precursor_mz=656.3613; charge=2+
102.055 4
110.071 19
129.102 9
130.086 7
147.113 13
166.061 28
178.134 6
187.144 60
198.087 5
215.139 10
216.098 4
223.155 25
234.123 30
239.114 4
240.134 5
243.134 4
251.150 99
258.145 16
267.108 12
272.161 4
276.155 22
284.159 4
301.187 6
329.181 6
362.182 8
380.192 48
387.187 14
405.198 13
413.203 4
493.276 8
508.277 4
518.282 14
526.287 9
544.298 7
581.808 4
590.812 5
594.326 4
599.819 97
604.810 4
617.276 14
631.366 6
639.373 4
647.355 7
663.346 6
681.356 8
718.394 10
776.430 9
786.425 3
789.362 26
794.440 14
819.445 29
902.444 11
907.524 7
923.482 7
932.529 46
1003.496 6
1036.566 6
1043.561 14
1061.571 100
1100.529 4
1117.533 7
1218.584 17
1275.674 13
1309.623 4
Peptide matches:
1. LHELTSLLEEK	0.80
2. IHELTSLLEEK	0.20
I/L variants: identical fragment masses.
Ion assignments (first sequence): 102.055 (imm E); 110.071 (imm H); 129.102 (y(1)-18); 130.086 (y(1)-17); 147.113 (y(1)); 187.144 (int LT-28); 215.139 (int LT); 223.155 (a(2)); 239.114 (int HE-28); 243.134 (int EL); 251.150 (b(2)); 258.145 (y(2)-18); 267.108 (int HE); 276.155 (y(2)); 362.182 (b(3)-18); 380.192 (b(3)); 387.187 (y(3)-18); 405.198 (y(3)); 493.276 (b(4)); 518.282 (y(4)); 590.812 (y(10)-18^2+); 594.326 (b(5)); 599.819 (y(10)^2+); 631.366 (y(5)); 647.355 (parent-18^2+); 663.346 (b(6)-18); 681.356 (b(6)); 718.394 (y(6)); 776.430 (b(7)-18); 794.440 (b(7)); 819.445 (y(7)); 907.524 (b(8)); 932.529 (y(8)); 1036.566 (b(9)); 1043.561 (y(9)-18); 1061.571 (y(9))

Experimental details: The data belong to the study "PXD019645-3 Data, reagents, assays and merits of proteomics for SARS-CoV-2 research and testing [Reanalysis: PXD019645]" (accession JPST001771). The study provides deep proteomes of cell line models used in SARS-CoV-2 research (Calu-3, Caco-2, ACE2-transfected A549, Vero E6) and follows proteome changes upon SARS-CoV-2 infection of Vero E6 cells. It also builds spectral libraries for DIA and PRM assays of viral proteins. The sample: material: cells. Cleavage enzyme: trypsin. MS instrument: Orbitrap Fusion Lumos.